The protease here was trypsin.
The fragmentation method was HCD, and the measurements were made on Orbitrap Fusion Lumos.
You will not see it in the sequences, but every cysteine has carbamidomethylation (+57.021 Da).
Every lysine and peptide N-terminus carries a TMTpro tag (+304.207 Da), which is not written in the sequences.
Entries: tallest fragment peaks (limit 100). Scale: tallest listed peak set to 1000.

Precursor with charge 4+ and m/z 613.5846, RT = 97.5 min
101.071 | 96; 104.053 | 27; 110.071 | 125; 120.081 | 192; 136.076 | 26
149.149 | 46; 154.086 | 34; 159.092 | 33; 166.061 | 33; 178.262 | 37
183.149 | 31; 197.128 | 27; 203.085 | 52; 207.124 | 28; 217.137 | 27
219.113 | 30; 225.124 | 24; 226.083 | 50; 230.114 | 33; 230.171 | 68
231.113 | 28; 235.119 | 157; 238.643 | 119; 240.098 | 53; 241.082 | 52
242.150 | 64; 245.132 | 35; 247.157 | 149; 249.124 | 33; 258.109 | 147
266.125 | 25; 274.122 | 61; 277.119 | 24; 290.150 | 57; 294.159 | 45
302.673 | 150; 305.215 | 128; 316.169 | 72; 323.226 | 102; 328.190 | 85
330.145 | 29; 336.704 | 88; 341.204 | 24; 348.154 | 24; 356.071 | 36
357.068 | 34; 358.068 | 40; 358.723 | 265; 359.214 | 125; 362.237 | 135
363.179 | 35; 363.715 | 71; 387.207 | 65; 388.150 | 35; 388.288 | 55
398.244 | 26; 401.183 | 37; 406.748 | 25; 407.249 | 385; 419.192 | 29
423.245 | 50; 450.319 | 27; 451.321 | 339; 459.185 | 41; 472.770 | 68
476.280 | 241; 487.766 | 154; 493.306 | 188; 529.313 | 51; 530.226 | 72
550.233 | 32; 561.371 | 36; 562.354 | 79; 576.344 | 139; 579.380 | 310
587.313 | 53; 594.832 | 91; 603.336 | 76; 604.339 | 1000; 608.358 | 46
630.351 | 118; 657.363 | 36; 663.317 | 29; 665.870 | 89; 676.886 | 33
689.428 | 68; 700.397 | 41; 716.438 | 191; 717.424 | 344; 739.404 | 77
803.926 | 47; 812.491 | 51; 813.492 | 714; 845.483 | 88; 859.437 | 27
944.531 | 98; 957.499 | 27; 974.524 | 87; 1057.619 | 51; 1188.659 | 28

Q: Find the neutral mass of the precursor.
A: (m/z − 1.00728) × 4 = 2450.309 Da.

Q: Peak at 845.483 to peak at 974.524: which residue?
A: A difference of 129.041 is observed; it matches glutamate (E), residue mass 129.043.

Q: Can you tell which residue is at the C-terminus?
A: Lysine (K).

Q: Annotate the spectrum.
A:
604.339 → b3
813.492 → y4
407.249 → y4^2
717.424 → b4
451.321 → y1
579.380 → y2
358.723 → y3^2
476.280 → b2
120.081 → F immonium
716.438 → y3
235.119 → internal PH
258.109 → internal QE
576.344 → a3
362.237 → b1
305.215 → intact tag
110.071 → H immonium
630.351 → y8^2
944.531 → y5
101.071 → Q immonium
594.832 → y7^2
665.870 → y9^2
845.483 → b5
974.524 → b6
562.354 → y2-NH3
739.404 → y10^2
316.169 → internal AML
689.428 → a4
472.770 → y5^2
387.207 → internal AAML
242.150 → internal QL
274.122 → internal AAM
290.150 → internal FAA
240.098 → internal QE-H2O
587.313 → b3-NH3
203.085 → internal AM
529.313 → y6^2
1057.619 → y6
803.926 → y11^2
700.397 → b4-NH3
561.371 → y2-H2O
363.179 → internal PHQ
245.132 → internal ML
249.124 → internal EF-CO
230.114 → internal QE-CO
219.113 → internal FA
419.192 → internal EFAA
330.145 → internal EFA-H2O
1188.659 → y7
207.124 → internal PH-CO
217.137 → internal ML-CO
859.437 → y12-NH3^2
104.053 → M immonium
957.499 → b6-NH3
266.125 → internal HQ
277.119 → internal EF
348.154 → internal EFA

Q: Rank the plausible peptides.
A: GNQLQEFAAMLMPHQK (99%)

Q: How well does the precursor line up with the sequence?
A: The m/z should be 613.5838 in theory, so the error is +1.4 ppm.

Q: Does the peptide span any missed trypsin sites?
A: Missed sites: 0.